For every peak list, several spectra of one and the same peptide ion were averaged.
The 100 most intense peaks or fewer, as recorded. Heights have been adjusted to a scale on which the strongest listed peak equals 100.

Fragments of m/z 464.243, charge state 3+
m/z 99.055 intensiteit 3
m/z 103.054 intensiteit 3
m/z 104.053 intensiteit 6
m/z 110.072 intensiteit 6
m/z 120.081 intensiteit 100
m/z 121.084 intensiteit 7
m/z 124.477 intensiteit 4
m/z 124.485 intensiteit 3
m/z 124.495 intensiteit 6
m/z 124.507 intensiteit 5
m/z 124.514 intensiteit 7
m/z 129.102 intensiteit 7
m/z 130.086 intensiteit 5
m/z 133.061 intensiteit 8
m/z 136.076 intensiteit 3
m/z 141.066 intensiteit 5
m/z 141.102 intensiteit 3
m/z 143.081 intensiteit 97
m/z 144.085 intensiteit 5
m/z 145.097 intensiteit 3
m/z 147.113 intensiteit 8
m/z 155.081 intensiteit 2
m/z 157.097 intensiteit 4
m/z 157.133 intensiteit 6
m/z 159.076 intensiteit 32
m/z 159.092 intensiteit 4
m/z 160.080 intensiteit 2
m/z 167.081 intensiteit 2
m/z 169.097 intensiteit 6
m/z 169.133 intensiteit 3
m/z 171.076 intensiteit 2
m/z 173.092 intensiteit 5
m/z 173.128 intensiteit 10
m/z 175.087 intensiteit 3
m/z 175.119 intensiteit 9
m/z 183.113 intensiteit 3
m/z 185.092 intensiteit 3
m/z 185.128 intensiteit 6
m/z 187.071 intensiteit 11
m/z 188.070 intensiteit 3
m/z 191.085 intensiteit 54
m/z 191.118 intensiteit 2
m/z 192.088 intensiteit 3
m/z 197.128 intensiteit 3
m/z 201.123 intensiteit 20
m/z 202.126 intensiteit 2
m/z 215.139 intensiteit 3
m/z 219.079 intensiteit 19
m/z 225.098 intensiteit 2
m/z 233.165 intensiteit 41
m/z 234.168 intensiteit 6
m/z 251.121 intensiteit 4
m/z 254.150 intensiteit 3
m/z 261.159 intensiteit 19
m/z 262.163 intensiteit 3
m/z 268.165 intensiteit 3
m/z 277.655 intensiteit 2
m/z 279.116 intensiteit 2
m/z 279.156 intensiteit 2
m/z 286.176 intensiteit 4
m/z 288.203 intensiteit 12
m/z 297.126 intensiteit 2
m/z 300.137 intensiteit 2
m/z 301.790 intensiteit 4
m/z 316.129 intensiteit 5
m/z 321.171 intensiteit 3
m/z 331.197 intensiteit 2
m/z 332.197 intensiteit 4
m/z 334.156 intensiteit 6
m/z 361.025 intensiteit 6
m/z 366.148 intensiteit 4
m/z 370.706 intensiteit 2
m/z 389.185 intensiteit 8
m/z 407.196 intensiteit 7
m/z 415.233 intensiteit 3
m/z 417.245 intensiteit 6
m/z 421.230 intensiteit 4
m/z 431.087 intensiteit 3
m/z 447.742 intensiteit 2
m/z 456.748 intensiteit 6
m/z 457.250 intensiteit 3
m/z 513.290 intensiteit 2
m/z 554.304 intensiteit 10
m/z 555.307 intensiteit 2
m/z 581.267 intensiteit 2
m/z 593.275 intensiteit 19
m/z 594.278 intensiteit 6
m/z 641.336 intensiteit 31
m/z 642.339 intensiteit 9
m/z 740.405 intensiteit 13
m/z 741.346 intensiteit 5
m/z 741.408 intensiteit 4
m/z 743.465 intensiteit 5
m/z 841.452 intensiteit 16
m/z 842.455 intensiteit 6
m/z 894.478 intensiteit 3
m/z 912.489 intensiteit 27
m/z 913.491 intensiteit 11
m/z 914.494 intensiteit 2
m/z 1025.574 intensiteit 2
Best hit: SMFLATVSHELR
Conf.: firm, 99%
Chemical formula: C61H99N17O18S; Calculated mass: 1389.7075 Da; Bonds covered: 10 of 11; Protein match: Sensor histidine kinase RcsC (rcsC, P0DMC5); Organism: Escherichia coli; Order taken from the database: S1-M2
Ion assignments: imm M = 104.053; imm H = 110.072; imm F = 120.081; imm F M+1 = 121.084; int AT-CO = 145.097; int AT-H2O = 155.081; int LA-CO = 157.133; int AT = 173.092; int TV-CO = 173.128; y1 = 175.119; int TV-H2O = 183.113; int LA = 185.128; a2 = 191.085; a2 M+1 = 192.088; int TV = 201.123; int TV M+1 = 202.126; b2 = 219.079; int SH = 225.098; int FL-CO = 233.165; int FL-CO M+1 = 234.168; int MF-CO = 251.121; int FL = 261.159; int FL M+1 = 262.163; int LAT-H2O = 268.165; y4²⁺ = 277.655; int MF = 279.116; int LAT = 286.176; y2 = 288.203; y5²⁺ = 321.171; int FLA = 332.197; b3 = 366.148; y6²⁺ = 370.706; y3 = 417.245; y7²⁺ = 421.230; y8-H2O²⁺ = 447.742; y8²⁺ = 456.748; y8²⁺ M+1 = 457.250; y9²⁺ = 513.290; y4 = 554.304; y4 M+1 = 555.307; y5 = 641.336; y5 M+1 = 642.339; y6 = 740.405; y6 M+1 = 741.408; y7 = 841.452; y7 M+1 = 842.455; y8-H2O = 894.478; y8 = 912.489; y8 M+1 = 913.491; y8 M+2 = 914.494; y9 = 1025.574

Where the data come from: The sample comes from Escherichia coli. Frag. method: HCD.